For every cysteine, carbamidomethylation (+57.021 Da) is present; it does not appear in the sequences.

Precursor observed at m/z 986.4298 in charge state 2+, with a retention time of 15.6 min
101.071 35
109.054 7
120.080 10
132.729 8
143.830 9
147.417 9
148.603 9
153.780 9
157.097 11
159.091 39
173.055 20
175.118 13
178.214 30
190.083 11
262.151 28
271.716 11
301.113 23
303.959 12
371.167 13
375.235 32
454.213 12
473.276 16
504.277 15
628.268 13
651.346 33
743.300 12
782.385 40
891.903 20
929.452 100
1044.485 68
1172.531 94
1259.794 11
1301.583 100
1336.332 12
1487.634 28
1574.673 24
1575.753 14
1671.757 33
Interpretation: GDQPSWEQDFMFEISR 99%
Modifications: none
Formula: C87H122N22O29S
Monoisotopic mass: 1970.8469 Da
Share of listed intensity explained: 79%
Backbone bonds with an ion: 14 of 15
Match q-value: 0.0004
Annotated peaks:
imm Q 101.071
imm F 120.080
imm W 159.091
b2 173.055
y1 175.118
y2 262.151
b3 301.113
y3 375.235
y4 504.277
internal PSWEQ 628.268
y5 651.346
internal PSWEQD 743.300
y6 782.385
y14-NH3++ 891.903
y7 929.452
y8 1044.485
y9 1172.531
y10 1301.583
y11 1487.634
y12 1574.673
y13 1671.757

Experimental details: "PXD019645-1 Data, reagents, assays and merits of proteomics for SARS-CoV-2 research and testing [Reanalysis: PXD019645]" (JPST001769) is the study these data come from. Digestion of the proteins employed trypsin. Run on Orbitrap Fusion Lumos.